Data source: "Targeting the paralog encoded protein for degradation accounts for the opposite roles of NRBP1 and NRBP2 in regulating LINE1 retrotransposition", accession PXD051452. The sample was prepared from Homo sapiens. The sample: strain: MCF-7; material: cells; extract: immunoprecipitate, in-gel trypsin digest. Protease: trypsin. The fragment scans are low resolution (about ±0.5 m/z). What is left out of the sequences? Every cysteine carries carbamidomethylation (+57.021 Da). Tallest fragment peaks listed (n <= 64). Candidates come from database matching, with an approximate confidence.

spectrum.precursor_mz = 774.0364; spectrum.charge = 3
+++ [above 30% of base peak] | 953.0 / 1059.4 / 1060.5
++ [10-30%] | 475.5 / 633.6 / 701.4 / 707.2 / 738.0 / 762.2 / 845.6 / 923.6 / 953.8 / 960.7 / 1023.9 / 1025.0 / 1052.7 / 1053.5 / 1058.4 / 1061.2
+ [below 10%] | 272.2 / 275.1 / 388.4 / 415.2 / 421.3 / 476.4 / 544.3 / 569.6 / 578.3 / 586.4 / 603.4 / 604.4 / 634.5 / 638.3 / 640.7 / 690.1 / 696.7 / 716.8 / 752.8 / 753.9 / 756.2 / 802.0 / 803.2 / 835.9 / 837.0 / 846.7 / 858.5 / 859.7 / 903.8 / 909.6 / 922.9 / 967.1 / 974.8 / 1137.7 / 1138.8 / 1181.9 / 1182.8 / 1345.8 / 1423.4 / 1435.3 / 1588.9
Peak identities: y4 at 388.4, y5 +S at 475.5, y6 +Q at 603.4, y8 +EL at 845.6, y9 +E at 974.8, y10 +Y at 1137.7, y11²⁺ +K at 633.6, y12²⁺ +I at 690.1, y13²⁺ +Q at 753.9, y14²⁺ +Y at 835.9, y16²⁺ +SM[Dioxidation] at 960.7, y17²⁺ +E at 1025.0, y18²⁺ +A at 1060.5, b3 +AEA at 272.2, b13²⁺ at 803.2, b15²⁺ +LQ at 923.6, b16²⁺ +S at 967.1, b17²⁺ +L at 1023.9, b18²⁺ +A at 1059.4, y6-NH3 at 586.4, y5 13C at 476.4, y6 13C at 604.4, y8 13C at 846.7, y10 13C at 1138.8
Suggested sequence: AEAESM[Dioxidation]YQIKYEELQSLAGK
Conf.: 0.85
Monoisotopic mass: 2319.0940 Da
Precursor mass error: -2.9 ppm
Explained intensity: 56%
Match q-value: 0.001
From protein: Keratin, type II cytoskeletal 8 (KRT8, P05787)
Protein's organism: Homo sapiens
Neutral mass: 2319.087 Da
Stretches of unproven order: A1-E2, S5-M6, G19-K20